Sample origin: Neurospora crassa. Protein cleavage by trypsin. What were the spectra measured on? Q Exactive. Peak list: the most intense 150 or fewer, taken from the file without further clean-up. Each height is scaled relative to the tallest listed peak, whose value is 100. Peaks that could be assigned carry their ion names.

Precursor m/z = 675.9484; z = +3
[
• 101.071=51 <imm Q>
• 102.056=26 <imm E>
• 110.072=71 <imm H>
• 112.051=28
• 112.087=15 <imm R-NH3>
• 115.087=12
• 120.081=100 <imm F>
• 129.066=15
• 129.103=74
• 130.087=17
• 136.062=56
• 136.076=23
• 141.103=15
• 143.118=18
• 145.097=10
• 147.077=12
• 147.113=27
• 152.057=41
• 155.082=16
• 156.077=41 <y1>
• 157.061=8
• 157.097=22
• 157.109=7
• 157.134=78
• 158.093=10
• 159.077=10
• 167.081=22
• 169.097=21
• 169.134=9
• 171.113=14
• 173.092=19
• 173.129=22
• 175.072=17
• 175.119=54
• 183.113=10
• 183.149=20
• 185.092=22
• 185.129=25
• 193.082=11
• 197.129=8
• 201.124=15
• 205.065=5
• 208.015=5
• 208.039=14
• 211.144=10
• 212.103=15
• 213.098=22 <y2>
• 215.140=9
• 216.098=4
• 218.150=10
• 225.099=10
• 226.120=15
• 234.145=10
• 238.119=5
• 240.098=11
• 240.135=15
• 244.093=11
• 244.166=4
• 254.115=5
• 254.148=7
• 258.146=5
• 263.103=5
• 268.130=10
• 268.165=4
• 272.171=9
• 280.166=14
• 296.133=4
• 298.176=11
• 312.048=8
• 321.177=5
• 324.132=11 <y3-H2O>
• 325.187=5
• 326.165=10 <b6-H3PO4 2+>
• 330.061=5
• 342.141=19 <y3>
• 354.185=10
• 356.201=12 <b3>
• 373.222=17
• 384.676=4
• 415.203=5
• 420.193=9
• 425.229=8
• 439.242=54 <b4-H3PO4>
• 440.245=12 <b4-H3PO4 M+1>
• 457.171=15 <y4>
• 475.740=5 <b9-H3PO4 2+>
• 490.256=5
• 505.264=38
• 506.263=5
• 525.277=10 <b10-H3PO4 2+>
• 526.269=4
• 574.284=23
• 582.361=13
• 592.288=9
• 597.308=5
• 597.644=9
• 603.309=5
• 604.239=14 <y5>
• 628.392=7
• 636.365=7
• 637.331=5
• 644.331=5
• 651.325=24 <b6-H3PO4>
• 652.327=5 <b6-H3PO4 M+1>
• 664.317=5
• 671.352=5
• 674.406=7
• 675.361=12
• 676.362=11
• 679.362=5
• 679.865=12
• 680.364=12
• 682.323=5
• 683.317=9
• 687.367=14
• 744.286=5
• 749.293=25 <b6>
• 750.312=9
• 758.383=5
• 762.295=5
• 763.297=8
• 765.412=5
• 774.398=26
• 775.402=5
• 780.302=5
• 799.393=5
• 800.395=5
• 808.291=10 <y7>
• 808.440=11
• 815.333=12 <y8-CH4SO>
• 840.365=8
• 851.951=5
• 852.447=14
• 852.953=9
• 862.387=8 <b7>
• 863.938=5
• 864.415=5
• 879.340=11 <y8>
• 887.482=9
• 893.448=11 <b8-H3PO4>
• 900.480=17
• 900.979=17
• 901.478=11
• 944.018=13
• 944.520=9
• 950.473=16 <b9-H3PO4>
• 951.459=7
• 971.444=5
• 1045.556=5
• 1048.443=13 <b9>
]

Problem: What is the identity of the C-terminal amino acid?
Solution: Histidine, symbol H.

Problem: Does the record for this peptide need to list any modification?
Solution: Yes. Modification entry: phosphorylation on T4 and oxidation on M13.

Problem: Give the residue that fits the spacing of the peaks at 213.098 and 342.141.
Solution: Measured gap 129.043 versus residue mass 129.043: a match to glutamate (E).

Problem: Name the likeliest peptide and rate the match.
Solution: RQAT(ph)PDLEGVAGM(ox)FDEGH
Chance of being right: 0.99

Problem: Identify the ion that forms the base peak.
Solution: m/z 120.081: imm F, the immonium ion of phenylalanine.

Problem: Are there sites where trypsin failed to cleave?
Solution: The chain stayed uncut after R1, which makes 1.

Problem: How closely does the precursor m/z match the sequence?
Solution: -3.2 ppm, based on a calculated m/z of 675.9506.